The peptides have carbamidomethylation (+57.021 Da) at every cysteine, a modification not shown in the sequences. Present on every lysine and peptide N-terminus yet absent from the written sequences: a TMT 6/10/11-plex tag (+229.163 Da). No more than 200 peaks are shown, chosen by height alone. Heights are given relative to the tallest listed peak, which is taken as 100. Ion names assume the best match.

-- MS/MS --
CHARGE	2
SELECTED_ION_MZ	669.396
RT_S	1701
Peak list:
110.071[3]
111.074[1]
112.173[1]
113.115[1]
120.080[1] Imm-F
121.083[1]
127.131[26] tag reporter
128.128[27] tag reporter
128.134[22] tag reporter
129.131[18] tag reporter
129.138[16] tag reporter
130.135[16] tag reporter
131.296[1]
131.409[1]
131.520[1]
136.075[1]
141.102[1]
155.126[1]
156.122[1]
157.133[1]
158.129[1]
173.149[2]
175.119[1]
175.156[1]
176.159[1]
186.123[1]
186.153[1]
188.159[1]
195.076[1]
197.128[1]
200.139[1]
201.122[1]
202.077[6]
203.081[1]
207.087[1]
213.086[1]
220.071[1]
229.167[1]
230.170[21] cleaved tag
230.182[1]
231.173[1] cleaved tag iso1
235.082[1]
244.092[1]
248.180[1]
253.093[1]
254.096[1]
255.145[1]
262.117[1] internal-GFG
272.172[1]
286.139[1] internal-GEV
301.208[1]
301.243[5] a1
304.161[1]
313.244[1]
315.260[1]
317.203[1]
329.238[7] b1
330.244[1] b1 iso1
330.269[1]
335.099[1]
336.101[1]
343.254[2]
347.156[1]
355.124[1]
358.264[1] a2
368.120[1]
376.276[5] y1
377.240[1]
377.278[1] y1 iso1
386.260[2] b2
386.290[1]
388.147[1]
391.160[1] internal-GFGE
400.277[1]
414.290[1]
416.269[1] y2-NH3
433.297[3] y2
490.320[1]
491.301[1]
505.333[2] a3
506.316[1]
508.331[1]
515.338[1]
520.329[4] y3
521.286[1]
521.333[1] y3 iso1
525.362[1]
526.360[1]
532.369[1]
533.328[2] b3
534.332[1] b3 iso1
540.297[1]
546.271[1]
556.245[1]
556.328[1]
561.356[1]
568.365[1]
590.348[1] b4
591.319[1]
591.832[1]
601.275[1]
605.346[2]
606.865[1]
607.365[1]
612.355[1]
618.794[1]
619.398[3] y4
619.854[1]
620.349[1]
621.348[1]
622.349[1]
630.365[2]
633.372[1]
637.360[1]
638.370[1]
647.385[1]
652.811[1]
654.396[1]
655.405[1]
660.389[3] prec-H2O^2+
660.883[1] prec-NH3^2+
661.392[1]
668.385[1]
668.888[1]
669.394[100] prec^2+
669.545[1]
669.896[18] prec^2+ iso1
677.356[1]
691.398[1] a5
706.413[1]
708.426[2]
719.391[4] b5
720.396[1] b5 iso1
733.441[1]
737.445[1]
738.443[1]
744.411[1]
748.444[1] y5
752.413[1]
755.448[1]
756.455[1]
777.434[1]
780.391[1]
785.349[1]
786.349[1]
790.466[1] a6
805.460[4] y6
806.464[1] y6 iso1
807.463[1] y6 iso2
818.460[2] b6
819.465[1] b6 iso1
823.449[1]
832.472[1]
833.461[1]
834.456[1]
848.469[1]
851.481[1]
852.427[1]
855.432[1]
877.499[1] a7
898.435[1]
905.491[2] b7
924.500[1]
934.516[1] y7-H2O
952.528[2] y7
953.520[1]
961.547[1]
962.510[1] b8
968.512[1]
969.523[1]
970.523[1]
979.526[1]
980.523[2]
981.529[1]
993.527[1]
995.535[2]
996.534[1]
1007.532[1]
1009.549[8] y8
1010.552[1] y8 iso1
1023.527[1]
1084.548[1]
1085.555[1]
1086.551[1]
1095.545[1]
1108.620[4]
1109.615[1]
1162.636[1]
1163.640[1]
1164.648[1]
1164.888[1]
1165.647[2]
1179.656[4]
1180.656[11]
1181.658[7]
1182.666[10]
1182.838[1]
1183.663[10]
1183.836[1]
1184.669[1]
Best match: VGFGEVSGK
Match confidence: 99%
Modified residues: only the fixed ones; Molecular formula: C55[13C]8H102N12[15N]2O17; Theoretical neutral mass: 1336.7756 Da; Backbone bonds with an ion: 8 of 8

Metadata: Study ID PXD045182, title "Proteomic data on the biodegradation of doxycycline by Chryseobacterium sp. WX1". Organism of origin: Chryseobacterium sp. P567. The sample: strain: WX1; material: cells; time: 24 h; medium: doxycycline degradation medium. The proteins underwent trypsin digestion. Fragment spectra were generated by HCD and measured on Orbitrap Exploris 480.